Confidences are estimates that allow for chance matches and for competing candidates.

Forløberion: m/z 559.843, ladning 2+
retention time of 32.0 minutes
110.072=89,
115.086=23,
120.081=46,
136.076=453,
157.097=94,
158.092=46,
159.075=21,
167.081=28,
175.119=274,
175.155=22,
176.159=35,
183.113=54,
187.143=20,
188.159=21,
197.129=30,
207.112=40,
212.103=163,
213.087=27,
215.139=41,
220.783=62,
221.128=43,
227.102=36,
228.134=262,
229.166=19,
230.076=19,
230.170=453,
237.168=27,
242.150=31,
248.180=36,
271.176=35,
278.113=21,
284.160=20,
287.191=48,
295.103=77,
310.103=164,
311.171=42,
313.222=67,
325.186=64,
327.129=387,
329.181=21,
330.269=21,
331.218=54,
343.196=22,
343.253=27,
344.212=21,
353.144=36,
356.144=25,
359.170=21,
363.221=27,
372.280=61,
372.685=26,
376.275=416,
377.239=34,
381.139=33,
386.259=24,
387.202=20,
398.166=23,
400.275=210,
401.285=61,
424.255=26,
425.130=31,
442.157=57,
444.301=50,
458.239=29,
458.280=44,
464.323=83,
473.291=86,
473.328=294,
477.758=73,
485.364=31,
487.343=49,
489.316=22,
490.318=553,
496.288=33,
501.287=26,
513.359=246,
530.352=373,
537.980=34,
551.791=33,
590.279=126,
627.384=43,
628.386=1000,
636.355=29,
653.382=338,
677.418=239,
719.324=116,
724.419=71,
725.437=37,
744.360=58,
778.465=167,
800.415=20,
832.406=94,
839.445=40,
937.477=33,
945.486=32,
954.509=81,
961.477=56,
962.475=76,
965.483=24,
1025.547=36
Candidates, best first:
1. VGALTFGPK[TMT6plex] - 0.99
PTMs: a TMT 6/10/11-plex tag on K9; Chemical formula: C50[13C]4H88N11[15N]O13; Calculated mass: 1117.6698 Da; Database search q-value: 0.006; Residues whose order the peaks leave open: V1-G2
Explained peaks: imm. F = 120.08 | b2 = 157.10 | b3 = 228.13 | intact tag = 230.17 | internal GAL = 242.15 | internal GALT = 343.20 | y1 = 376.28 | b5-18 = 424.26 | y2 = 473.33 | y3 = 530.35 | y4 = 677.42 | y5 = 778.47

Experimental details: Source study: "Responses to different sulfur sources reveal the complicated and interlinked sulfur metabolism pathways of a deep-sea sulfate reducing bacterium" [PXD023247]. Taxonomy: Oceanidesulfovibrio marinus. Sample details: run type: fraction series; strain: CS1; material: cells. The sample was digested using trypsin. These are HCD spectra acquired on Q Exactive Plus.